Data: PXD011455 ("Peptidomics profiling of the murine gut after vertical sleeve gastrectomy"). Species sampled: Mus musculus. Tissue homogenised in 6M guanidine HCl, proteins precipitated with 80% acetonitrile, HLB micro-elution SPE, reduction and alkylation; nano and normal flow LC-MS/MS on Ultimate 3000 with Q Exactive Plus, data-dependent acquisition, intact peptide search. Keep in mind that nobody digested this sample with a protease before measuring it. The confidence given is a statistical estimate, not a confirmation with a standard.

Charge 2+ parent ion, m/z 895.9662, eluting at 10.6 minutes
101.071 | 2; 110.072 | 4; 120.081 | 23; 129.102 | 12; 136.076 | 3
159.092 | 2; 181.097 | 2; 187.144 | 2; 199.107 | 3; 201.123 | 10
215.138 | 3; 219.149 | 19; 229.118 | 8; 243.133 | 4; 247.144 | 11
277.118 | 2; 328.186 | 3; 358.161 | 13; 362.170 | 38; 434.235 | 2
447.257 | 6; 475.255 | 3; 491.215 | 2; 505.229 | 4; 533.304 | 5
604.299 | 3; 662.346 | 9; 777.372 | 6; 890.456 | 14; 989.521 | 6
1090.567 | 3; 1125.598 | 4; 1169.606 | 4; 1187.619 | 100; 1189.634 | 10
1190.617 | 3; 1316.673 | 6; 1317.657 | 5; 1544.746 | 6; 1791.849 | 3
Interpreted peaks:
ion	m/z
y4	434.235
y5 +V	533.304
y6 +E	662.346
y7 +D	777.372
y8 +I	890.456
y9 +V	989.521
y10 +T	1090.567
y11 +P	1187.619
y12 +E	1316.673
b2 +FV	247.144
b3 +D	362.170
b4 +L	475.255
b5 +E	604.299
y11-H2O	1169.606
a2	219.149
a4	447.257
internal-PT-H2O	181.097
internal-PT	199.107
internal-TV	201.123
internal-LE-CO	215.138
internal-DL	229.118
internal-LE	243.133
internal-VDL	328.186
internal-DLE	358.161
Imm-F	120.081
Best match: FVDLEPTVIDEVRTGT
Est. probability: 99%
Alternative assignments: -
Calculated monoisotopic mass: 1789.9098 Da
Explained intensity: 82%
Bond coverage: 11 of 15
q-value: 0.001